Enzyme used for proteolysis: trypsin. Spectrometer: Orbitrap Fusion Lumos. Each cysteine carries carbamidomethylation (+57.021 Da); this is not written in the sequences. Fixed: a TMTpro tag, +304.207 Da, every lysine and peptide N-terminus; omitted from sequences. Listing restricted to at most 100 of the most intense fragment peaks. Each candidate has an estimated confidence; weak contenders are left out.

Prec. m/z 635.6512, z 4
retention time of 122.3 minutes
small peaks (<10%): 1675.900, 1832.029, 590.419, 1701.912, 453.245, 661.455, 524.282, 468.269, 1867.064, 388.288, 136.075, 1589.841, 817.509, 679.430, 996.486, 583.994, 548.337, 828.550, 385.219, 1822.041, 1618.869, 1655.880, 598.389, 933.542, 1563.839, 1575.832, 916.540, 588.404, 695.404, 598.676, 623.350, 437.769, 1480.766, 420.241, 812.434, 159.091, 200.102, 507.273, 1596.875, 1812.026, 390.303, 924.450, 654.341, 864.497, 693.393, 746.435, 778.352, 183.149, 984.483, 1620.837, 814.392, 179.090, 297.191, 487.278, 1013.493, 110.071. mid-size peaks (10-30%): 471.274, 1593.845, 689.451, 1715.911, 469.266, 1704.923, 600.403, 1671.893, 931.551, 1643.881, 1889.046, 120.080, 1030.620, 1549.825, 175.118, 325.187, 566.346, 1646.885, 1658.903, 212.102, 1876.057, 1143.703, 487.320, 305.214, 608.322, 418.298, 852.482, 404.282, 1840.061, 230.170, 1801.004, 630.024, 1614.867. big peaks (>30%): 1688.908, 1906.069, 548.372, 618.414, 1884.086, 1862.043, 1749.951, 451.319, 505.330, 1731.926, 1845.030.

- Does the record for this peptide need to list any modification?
  No, there is none to report.

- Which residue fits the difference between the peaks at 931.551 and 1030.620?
  The gap comes to 99.069. The residue that fits is valine (V), residue mass 99.068.

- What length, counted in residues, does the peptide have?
  19 amino acid residues.

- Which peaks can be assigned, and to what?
  451.319  y1 +K
548.372  y2 +P
661.455  y3 +L
404.282  b1 +V
505.330  b2 +T
618.414  b3 +I
689.451  b4 +A
817.509  b5 +Q
931.551  b7 +GG
1030.620  b8 +V
1143.703  b9 +L
487.320  b2-H2O
600.403  b3-H2O
590.419  a3
325.187  int. LPN
453.245  int. PNIQ
524.282  int. PNIQA
623.350  int. PNIQAV
305.214  whole tag

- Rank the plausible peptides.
    VTIAQGGVLPNIQAVLLPK: 99%

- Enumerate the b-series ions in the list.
  b1, b2, b3, b4, b5, b7, b8 and b9.

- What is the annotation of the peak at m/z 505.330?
  m/z 505.330 represents b2, namely the first 2 residues (VT), charge 1+.